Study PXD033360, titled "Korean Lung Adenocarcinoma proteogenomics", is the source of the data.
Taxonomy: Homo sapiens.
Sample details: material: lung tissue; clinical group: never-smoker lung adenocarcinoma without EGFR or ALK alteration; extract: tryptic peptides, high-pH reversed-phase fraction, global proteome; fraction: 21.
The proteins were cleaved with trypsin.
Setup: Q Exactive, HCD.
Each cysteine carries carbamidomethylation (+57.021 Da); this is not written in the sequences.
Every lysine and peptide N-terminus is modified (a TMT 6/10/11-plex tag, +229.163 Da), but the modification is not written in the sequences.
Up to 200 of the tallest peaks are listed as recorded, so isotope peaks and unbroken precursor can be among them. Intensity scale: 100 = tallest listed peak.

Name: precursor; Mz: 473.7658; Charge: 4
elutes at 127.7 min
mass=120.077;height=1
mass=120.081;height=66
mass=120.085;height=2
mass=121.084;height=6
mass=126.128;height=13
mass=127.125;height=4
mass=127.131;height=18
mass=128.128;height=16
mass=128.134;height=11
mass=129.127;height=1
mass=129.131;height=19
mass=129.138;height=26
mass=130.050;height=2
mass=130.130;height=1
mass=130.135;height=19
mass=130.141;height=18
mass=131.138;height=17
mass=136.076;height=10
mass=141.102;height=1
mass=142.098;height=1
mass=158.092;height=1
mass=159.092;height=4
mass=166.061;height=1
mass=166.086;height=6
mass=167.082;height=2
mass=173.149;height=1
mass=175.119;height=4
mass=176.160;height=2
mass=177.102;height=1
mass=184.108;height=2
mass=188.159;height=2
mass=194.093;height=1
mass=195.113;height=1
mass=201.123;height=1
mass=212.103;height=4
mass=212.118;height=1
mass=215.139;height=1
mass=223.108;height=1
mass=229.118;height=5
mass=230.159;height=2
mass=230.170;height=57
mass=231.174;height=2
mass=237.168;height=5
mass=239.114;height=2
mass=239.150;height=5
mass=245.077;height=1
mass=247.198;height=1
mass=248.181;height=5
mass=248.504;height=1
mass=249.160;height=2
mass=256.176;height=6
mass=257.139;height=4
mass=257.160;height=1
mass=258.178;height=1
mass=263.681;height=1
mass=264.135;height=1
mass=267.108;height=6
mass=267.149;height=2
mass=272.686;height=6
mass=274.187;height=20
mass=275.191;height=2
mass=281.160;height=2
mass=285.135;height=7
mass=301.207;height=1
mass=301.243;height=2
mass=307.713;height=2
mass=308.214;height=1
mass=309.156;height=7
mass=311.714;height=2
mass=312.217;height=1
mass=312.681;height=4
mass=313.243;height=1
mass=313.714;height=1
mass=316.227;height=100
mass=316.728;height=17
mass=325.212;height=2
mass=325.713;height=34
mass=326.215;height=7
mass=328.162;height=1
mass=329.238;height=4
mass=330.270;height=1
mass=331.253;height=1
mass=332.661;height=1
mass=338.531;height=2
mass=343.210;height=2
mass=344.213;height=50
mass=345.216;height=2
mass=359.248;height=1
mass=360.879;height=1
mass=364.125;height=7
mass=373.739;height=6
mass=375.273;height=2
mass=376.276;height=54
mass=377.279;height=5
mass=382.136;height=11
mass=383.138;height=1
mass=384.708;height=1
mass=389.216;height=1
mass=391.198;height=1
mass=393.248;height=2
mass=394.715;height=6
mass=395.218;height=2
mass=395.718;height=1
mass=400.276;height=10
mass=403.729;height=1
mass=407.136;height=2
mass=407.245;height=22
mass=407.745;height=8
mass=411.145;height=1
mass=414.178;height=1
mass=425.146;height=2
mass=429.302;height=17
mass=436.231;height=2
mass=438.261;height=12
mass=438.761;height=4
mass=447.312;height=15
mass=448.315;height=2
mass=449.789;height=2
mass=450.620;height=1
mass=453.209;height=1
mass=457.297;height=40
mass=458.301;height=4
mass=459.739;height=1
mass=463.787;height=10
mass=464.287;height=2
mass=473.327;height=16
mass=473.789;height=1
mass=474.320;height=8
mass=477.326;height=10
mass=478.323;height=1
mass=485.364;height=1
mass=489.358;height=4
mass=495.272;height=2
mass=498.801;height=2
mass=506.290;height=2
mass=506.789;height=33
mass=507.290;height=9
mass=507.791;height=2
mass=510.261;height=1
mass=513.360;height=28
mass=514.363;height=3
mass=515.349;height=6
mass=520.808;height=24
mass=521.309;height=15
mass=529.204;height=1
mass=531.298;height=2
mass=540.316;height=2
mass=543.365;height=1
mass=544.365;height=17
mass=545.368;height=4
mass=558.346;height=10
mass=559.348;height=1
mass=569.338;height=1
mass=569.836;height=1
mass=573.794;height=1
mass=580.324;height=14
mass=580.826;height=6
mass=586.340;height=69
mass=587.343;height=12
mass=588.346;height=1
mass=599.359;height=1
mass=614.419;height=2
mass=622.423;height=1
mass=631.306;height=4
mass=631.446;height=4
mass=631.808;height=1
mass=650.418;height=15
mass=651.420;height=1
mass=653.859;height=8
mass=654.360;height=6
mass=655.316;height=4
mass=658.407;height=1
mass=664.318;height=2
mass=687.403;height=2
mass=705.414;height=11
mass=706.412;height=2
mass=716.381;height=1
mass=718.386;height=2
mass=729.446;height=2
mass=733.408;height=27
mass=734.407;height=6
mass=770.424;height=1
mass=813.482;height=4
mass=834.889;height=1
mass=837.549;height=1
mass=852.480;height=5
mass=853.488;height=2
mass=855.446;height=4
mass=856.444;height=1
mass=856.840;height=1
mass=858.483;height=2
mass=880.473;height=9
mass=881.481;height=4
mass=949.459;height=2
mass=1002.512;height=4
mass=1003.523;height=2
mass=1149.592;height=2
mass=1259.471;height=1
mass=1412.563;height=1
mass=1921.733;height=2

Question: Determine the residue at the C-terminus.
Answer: Lysine, symbol K.

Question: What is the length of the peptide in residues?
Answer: It has 11 residues.

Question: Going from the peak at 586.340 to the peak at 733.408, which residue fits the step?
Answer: The two peaks differ by 147.068; this matches phenylalanine (F), residue mass 147.068.

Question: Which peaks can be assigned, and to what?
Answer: 376.276 -> y_1, 631.446 -> y_3, 316.227 -> y_3²⁺, 373.739 -> y_4²⁺, 438.261 -> y_5²⁺, 506.789 -> y_6²⁺, 580.324 -> y_7²⁺, 653.859 -> y_8²⁺, 718.386 -> y_9²⁺, 344.213 -> b_1, 457.297 -> b_2, 586.340 -> b_3, 733.408 -> b_4, 880.473 -> b_5, 573.794 -> b_7²⁺, 631.306 -> b_8²⁺, 359.248 -> y_1-NH3, 514.363 -> y_2-H2O, 515.349 -> y_2-NH3, 258.178 -> y_2-NH3²⁺, 614.419 -> y_3-NH3, 307.713 -> y_3-NH3²⁺, 729.446 -> y_4-NH3, 858.483 -> y_5-NH3, 716.381 -> b_4-NH3, 429.302 -> a_2, 558.346 -> a_3, 705.414 -> a_4, 852.480 -> a_5, 239.114 -> int HE-CO, 245.077 -> int ED, 256.176 -> int VR, 257.139 -> int FH-CO, 267.108 -> int HE, 285.135 -> int FH, 364.125 -> int HED-H2O, 382.136 -> int HED, 414.178 -> int FHE, 529.204 -> int FHED, 120.081 -> imm F, 230.170 -> intact tag, 126.128 -> reporter, 127.125 -> reporter, 127.131 -> reporter, 128.128 -> reporter, 128.134 -> reporter, 129.127 -> reporter, 129.131 -> reporter, 129.138 -> reporter, 130.130 -> reporter, 130.135 -> reporter, 130.141 -> reporter, 131.138 -> reporter, 121.084 -> imm F 13C, 231.174 -> intact tag 13C, 308.214 -> y_3-NH3²⁺ 13C, 316.728 -> y_3²⁺ 13C, 345.216 -> b_1 13C, 377.279 -> y_1 13C, 383.138 -> int HED 13C, 438.761 -> y_5²⁺ 13C, 458.301 -> b_2 13C, 507.290 -> y_6²⁺ 13C, 507.791 -> y_6²⁺ 13C2, 559.348 -> a_3 13C, 580.826 -> y_7²⁺ 13C, 587.343 -> b_3 13C, 588.346 -> b_3 13C2, 631.808 -> b_8²⁺ 13C, 654.360 -> y_8²⁺ 13C, 706.412 -> a_4 13C, 734.407 -> b_4 13C, 853.488 -> a_5 13C, 881.481 -> b_5 13C

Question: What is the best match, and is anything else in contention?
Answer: NLEFFHEDVRK
Confidence in the match: 0.99

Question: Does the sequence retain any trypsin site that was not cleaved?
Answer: 1: after R10.

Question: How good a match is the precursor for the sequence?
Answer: theoretical_mz=473.7662; error=-0.9 ppm.

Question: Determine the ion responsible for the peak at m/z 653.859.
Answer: The peak at m/z 653.859 comes from y_8²⁺, that is, the last 8 residues (FFHEDVRK), charge 2+.